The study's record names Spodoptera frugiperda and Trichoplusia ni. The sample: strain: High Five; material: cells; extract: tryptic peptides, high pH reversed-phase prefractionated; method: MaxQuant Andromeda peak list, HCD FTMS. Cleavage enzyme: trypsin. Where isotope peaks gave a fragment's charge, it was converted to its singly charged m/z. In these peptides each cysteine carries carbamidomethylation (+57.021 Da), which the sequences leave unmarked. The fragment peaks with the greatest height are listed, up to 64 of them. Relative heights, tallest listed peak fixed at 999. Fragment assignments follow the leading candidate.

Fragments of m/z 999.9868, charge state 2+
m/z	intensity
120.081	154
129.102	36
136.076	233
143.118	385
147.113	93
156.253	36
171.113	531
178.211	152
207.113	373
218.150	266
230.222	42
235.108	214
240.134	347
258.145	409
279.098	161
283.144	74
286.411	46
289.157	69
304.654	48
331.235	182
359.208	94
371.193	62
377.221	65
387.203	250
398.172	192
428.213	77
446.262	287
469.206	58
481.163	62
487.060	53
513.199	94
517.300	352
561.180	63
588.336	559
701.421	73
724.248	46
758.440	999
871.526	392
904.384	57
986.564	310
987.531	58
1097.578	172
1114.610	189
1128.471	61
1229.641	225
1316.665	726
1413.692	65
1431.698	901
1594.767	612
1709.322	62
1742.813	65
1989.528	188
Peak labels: 147.11 [y1] | 218.15 [y2] | 331.24 [y3] | 446.26 [y4] | 517.30 [y5] | 588.34 [y6] | 701.42 [y7] | 758.44 [y8] | 871.53 [y9] | 1114.61 [y11] | 1229.64 [y12] | 1316.67 [y13] | 1431.70 [y14] | 1594.77 [y15] | 171.11 [b2] | 258.15 [b3] | 129.10 [y1-H2O] | 1097.58 [y11-NH3] | 1413.69 [y14-H2O] | 240.13 [b3-H2O] | 387.20 [b4-H2O] | 143.12 [a2] | 207.11 [internal SF-CO] | 235.11 [internal SF] | 279.10 [internal YD] | 371.19 [internal LAAD] | 398.17 [internal SFY] | 513.20 [internal SFYD] | 120.08 [immonium F] | 136.08 [immonium Y]
Peptide matches:
- AVSFYDSDQDIGLAADLAK, probability 99%
Modified residues: none
Formula: C88H135N21O32
Error: +0.4 ppm
Bond coverage: 16 of 18
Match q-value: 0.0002
From protein: RNA helicase (LOC113495046, A0A7E5VM76)
Protein positions: 534-552
Neutral mass: 1997.959 Da
Order not fixed by the main ion series: A1-V2, Q9-D10